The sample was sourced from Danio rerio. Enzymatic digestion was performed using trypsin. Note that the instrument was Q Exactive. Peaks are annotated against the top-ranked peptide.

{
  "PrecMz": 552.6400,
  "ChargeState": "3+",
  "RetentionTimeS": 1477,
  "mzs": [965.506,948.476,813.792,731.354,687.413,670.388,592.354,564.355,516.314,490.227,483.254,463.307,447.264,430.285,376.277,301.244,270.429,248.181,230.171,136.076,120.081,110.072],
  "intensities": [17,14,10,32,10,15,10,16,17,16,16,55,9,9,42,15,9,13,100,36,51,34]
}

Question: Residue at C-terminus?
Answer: Lysine, K.

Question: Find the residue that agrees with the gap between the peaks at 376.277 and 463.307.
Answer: The distance between the peaks is 87.030, which fits the residue mass of serine (S), 87.032.

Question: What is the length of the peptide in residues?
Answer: Number of residues: 10.

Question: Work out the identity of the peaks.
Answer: cleaved tag = 230.171 | y2 = 463.307 | Imm-F = 120.081 | y1 = 376.277 | Imm-Y = 136.076 | b2-NH3 = 516.314 | b6 = 965.506 | b6(2+) = 483.254 | b4-NH3 = 670.388 | b6-NH3 = 948.476 | b4 = 687.413 | y3 = 592.354

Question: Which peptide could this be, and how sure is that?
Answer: [+229.1629]-RFPGYDVESK[+229.1629]
Confidence: 99%

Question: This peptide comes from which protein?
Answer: Large ribosomal subunit protein uL18 (rpl5b, Q6IQB1), residues 179 to 188.

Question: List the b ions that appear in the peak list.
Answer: b4 and b6.

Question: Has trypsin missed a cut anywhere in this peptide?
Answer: Yes: after R1 (1 in all).

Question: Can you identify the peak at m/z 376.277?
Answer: It is y1 at m/z 376.277: the last residue (K), charge 1+.